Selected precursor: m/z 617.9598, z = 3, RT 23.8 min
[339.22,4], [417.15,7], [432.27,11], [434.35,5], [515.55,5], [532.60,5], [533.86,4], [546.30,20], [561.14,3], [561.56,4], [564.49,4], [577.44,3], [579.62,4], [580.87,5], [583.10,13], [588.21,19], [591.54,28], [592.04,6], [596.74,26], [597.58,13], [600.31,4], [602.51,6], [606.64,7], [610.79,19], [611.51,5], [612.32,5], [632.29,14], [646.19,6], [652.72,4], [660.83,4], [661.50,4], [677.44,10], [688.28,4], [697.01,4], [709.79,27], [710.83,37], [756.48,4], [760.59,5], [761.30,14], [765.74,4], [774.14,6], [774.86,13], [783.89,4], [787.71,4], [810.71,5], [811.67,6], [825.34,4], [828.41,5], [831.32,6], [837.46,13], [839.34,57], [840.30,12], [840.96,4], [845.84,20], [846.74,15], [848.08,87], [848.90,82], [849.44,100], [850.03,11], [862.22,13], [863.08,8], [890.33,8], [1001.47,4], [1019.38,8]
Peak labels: 432.27: y3, 434.35: b1, 546.30: b6^2, 588.21: y9^2, 610.79: b7^2, 632.29: y5, 677.44: b3, 709.79: y11^2, 710.83: b9^2, 761.30: y6, 774.86: b10^2, 839.34: b11^2, 890.33: y7, 1019.38: y8
Leading candidate: (tmtpro)-ENEREEEAEQER
Estimated confidence: 99%
Chemical formula: C67[13C]7H119N21[15N]2O32 | Matched intensity: 30% | Cleavages seen: 9 of 11 | Protein: Neurosecretory protein VGF (Vgf, Q0VGU4) | Residues: 362-373 | Neutral mass: 1850.858 Da

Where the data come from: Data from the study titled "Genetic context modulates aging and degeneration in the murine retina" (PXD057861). Sample organism: Mus musculus. The enzyme used for digestion was trypsin. Spectra were recorded on Orbitrap Eclipse using CID fragmentation. MS2 resolution: low (0.5 m/z tolerance).